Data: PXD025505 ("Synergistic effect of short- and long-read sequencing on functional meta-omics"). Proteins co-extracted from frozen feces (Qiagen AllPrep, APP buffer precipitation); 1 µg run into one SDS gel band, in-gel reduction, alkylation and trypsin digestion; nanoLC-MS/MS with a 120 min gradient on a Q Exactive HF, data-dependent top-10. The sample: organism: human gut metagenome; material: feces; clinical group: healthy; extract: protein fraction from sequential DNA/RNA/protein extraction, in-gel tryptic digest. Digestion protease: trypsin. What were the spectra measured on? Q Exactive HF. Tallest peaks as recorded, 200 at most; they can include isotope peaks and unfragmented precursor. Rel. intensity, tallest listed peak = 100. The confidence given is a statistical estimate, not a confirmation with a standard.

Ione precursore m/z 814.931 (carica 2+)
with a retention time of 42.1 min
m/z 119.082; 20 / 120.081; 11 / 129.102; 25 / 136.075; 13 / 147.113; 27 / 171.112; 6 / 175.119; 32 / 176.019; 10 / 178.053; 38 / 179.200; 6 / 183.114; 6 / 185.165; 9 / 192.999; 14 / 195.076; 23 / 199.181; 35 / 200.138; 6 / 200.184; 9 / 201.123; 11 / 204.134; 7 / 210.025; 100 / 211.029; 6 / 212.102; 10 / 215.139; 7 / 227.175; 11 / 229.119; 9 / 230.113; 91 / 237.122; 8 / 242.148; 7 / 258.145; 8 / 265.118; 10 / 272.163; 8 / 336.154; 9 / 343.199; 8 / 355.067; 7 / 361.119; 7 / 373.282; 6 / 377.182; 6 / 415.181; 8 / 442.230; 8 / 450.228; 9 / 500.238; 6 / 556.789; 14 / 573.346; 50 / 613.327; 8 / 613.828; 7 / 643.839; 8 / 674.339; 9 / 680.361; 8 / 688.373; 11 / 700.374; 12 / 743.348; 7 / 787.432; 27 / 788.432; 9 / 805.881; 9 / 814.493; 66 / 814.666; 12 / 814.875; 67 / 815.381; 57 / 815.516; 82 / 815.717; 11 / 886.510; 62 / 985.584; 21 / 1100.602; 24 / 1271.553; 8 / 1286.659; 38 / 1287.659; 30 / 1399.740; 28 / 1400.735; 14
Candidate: TQLGEDVVVDGVNKR
Confidence in the match: 99%
Calculated mass: 1627.8529 Da
Explained intensity: 37%
Bonds covered: 9 of 14
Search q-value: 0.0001
Precursor neutral mass: 1627.847 Da
Order not fixed by the main ion series: T1-Q2, G4-E5, G11-K14
Annotated peaks: 175.119 is y1+, 573.346 is y5+, 688.373 is y6+, 787.432 is y7+, 886.510 is y8+, 985.584 is y9+, 1100.602 is y10+, 1286.659 is y12+, 643.839 is y12++, 1399.740 is y13+, 700.374 is y13++, 230.113 is b2+, 343.199 is b3+, 743.348 is b7+, 212.102 is b2-H2O+, 171.112 is int LG, 242.148 is int QL, 415.181 is int LGED, 788.432 is y7+ isotope, 1287.659 is y12+ isotope, 1400.735 is y13+ isotope